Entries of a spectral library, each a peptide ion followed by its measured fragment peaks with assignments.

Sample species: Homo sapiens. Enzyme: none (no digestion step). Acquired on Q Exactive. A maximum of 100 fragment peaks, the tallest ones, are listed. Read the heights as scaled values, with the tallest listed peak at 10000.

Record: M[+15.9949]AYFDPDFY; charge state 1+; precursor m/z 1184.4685
1200.542 2996
1095.820 625
1003.395 3069 b8
998.452 704
997.472 1066
966.375 660 y7
939.385 1298 b8-CH4SO
856.327 1142 b7
838.310 710 b7-H2O
803.314 791 y6
785.318 1027 y6-H2O
657.235 564
656.257 2013 y5
644.236 5435 b5
622.252 917
548.043 465
541.229 10000 y4
529.208 978 b4
523.215 729 y4-H2O
492.387 656
492.308 1343
475.181 1504 internal-FDPD
465.205 579
444.183 469 y3
426.166 712 y3-H2O
382.143 3647 b3
366.139 4419
360.157 1573 internal-FDP
354.148 676 a3
329.150 840 y2
328.114 470 internal-DPD
312.050 821
292.102 1026
274.092 1844
263.105 424 internal-FD
232.492 317
219.079 1570 b2
216.088 333
213.087 1062 internal-DP
204.086 3899
191.086 293 a2
186.076 873
173.339 276
168.066 1697
162.913 254
155.083 269 b2-CH4SO
152.057 2129
138.055 2382
136.076 437 Y immonium
136.061 1586
125.016 302
123.088 399
Certainty: firm, 99%

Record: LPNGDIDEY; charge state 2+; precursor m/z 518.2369
922.391 1416
905.401 2378
889.474 3315
854.387 1694 b8
836.383 344 b8-H2O
826.388 2006 a8
808.362 381
804.355 959
797.510 423
792.430 1914
776.330 383
775.316 1356
758.385 488
749.323 398
741.302 1276
731.274 701
725.346 6030 b7
724.399 944
723.298 453
721.388 714
713.303 385
708.324 724 b7-NH3
707.353 322
696.401 416
691.265 788
690.310 995
662.314 635
658.280 332
642.289 714
627.344 674
615.241 402
612.261 3252 internal-PNGDID
610.319 2195 b6
599.349 367
595.239 629
594.259 648
593.289 364 b6-NH3
592.340 344
582.323 2404 a6
578.331 592
577.227 972
566.258 344
565.299 467
549.231 561
527.244 839
514.260 342
509.237 337
497.235 5820 b5
495.218 947
480.211 1006 b5-NH3
479.220 824 b5-H2O
479.189 326
469.241 811 a5
426.234 311
421.176 341
418.172 1143
415.038 529
414.163 364
400.220 444
384.151 4500 internal-PNGD
382.209 843 b4
367.125 923
359.029 341
348.707 1017
344.123 1173
340.196 748
329.182 521
325.187 995 b3
307.183 325
299.062 2404
293.113 4226 y2-H2O
287.099 439 internal-NGD
279.171 377
269.125 834 internal-PNG
263.106 519
251.150 329
247.107 2131
245.129 478
245.076 1092
233.169 742
229.118 321
217.134 676
217.081 479
213.088 373
212.103 1013
211.144 876 b2
192.066 411
191.103 371
185.056 315
183.150 775 a2
182.081 10000 y1
169.134 457
167.055 520
166.086 1260
165.055 6211
147.044 466
136.076 8784 Y immonium
132.102 1035
123.044 542
120.078 3040
Certainty: firm, 98%

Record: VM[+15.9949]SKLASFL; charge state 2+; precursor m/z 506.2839
947.558 974
912.486 4399 y8
894.468 454 y8-H2O
880.454 2104 b8
862.449 1359 b8-H2O
852.463 2981 a8
849.479 292
848.486 1617 y8-CH4SO
837.452 561
834.447 1122
817.454 442
816.468 1444
798.453 728
793.433 282
788.469 925
781.393 2026
774.373 259
765.452 7095 y7
763.385 858
753.398 674
748.417 611 y7-NH3
747.442 912 y7-H2O
735.386 361
734.404 903
733.390 3110 b7
729.437 257
717.392 564
715.379 2275 b7-H2O
699.387 380
697.376 331
687.386 270
678.419 982 y6
677.365 356
669.394 2162 b7-CH4SO
661.294 266
651.382 1078
649.337 258
646.360 1591 b6
644.342 486
643.288 381
634.351 3203
620.309 253
618.360 443 a6
616.340 2039
606.366 1259
598.325 689
588.350 803
582.360 1500 b6-CH4SO
575.320 1137 b5
570.327 367
557.312 845 b5-H2O
550.327 362 y5
547.308 1256
529.312 365
528.277 409
519.325 317
511.328 442 b5-CH4SO
493.312 772
492.529 312
487.287 1685
483.292 371
476.251 431 internal-M[+15.9949]SKL
469.280 872
465.275 223
462.240 325 b4
458.244 246
428.252 295
415.198 591
412.256 240
410.240 304
401.215 269
400.256 1403 internal-SKLA
385.733 368
382.247 405
374.706 312
363.170 396 internal-M[+15.9949]SK
360.711 330
358.195 663 b7-H2O++
341.221 298
334.144 876 b3
329.218 399 internal-SKL
311.209 561 internal-SKL-H2O
288.133 351
279.170 4526 y2
247.111 2284 b2
235.107 1069
235.076 307
233.165 274
230.084 1550
216.135 575
207.113 2568
201.123 336
189.103 264
183.113 413 b2-CH4SO
166.086 10000
155.118 692
132.102 5059 y1
129.102 716
121.084 336
120.074 1993
Certainty: firm, 99%

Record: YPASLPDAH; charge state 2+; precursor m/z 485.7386
1047.539 389
870.373 264
852.377 873
851.376 220
847.391 423
833.380 219
832.397 363
807.395 2068 y8
789.299 231
768.463 7109
735.354 334
729.441 631
728.436 359
726.318 234
710.344 1155 y7
685.388 3889
660.267 295
650.326 385
642.254 441
639.308 2048 y6
638.300 550
637.306 257
633.318 298
618.345 251
601.331 187
589.226 328
581.303 212
571.219 750
569.263 304
568.360 3384
567.365 257
552.278 257 y5
522.268 503
512.245 204
502.194 889
492.646 236
475.216 364
474.202 223
467.240 563
456.182 172
443.220 249
439.194 2311 y4
431.161 986
425.204 276
423.197 264
419.189 471 b4
409.736 160
402.214 372
395.201 185 y8-H2O++
387.172 564
385.191 200
371.169 183
367.258 295
365.223 226
360.123 279
351.205 263
343.719 189
324.217 406
322.187 188
319.142 258
316.133 345
311.145 872
304.178 196
297.692 160
293.114 502
285.185 576
284.185 2372
284.125 190
263.105 156
261.123 281 b2
256.129 324
247.109 389
245.095 296
243.145 175
239.088 196
237.090 257
235.120 323
233.129 287 a2
228.122 297
227.114 850 y2
209.103 737 y2-H2O
202.107 10000
185.092 229
184.134 313
182.081 2297
173.092 347
169.097 656
168.050 190
166.054 452
165.055 1675
162.076 294
152.056 226
147.044 271
145.049 456
141.103 466
136.076 2961 Y immonium
129.102 234
123.117 1486
123.044 152
120.079 337
Certainty: firm, 99%